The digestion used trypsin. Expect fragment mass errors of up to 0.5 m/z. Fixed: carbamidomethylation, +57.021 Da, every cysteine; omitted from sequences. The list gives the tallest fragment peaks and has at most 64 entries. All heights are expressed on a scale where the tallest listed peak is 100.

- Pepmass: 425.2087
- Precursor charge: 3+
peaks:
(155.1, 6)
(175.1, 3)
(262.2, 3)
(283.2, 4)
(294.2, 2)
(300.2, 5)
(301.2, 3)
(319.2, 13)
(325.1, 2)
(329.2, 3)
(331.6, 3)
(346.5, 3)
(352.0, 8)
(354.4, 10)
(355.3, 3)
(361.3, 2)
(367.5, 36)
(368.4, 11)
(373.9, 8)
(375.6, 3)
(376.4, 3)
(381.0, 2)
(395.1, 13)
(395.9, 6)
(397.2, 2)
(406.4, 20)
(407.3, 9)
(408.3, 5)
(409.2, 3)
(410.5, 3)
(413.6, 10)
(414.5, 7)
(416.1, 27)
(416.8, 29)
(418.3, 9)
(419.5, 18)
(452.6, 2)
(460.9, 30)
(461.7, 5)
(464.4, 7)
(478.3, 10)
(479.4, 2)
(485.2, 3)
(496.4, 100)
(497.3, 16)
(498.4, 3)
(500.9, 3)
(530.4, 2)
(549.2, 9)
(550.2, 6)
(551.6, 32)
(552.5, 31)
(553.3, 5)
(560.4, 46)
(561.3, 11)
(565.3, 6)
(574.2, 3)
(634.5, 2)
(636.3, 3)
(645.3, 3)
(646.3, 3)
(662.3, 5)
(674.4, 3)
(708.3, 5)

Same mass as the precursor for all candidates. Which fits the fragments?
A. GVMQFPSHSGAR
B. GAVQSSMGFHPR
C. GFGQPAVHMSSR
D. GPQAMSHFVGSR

Candidate D. Matched b and y ions per candidate: 3 for A, 5 for B, 4 for C and 16 for D.

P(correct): 99%
Assignments: 175.1 -> y1, 262.2 -> y2, 319.2 -> y3, 418.3 -> y4, 565.3 -> y5, 352.0 -> y6²⁺, 395.1 -> y7²⁺, 460.9 -> y8²⁺, 496.4 -> y9²⁺, 560.4 -> y10²⁺, 406.4 -> y11³⁺, 155.1 -> b2, 354.4 -> b4, 485.2 -> b5, 478.3 -> b9²⁺, 551.6 -> y10-H2O²⁺, 419.5 -> prec-H2O³⁺